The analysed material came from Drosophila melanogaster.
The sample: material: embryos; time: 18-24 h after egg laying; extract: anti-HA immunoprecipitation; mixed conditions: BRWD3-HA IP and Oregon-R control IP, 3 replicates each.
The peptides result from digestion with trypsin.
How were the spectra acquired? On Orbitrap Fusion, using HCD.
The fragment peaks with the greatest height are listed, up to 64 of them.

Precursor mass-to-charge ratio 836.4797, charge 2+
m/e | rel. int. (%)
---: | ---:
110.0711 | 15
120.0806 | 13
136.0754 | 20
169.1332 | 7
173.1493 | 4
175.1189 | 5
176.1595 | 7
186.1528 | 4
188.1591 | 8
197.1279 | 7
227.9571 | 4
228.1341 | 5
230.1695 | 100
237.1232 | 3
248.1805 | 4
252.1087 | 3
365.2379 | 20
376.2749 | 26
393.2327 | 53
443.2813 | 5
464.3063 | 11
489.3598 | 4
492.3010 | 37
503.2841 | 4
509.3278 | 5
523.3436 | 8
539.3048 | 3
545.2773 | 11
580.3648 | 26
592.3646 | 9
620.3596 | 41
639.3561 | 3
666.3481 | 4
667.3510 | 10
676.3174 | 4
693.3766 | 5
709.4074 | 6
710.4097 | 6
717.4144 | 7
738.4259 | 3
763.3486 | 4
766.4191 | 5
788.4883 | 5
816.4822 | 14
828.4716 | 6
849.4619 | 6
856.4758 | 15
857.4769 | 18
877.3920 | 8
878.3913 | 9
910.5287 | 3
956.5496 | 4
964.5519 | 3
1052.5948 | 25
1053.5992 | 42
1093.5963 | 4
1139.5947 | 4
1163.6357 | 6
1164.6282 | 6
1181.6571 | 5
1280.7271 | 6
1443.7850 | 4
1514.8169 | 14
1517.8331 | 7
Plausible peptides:
#1 [+229.1629]-YVQPVFEGFK[+229.1629] 0.99
Molecular formula: C76[13C]8H124N14[15N]2O19
Theoretical neutral mass: 1670.9438 Da
Precursor mass error: +0.6 ppm
Share of listed intensity explained: 62%
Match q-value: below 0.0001
From protein: U5 small nuclear ribonucleoprotein 200 kDa helicase (Brr2, Q9VUV9)
Residues: 470-479
Observed mass: 1670.945 Da
Order not fixed by the main ion series: none
Peaks accounted for: 120.08 is immonium F, 136.08 is immonium Y, 169.13 is internal PV-28, 197.13 is internal PV, 228.13 is internal VQ, 230.17 is whole tag, 365.24 is a1, 376.27 is y1, 393.23 is b1, 464.31 is a2, 492.30 is b2, 523.34 is y2, 580.36 is y3, 592.36 is a3, 620.36 is b3, 709.41 is y4, 717.41 is b4, 788.49 is a5, 816.48 is b5, 856.48 is y5, 1052.59 is y7, 1163.64 is y8-17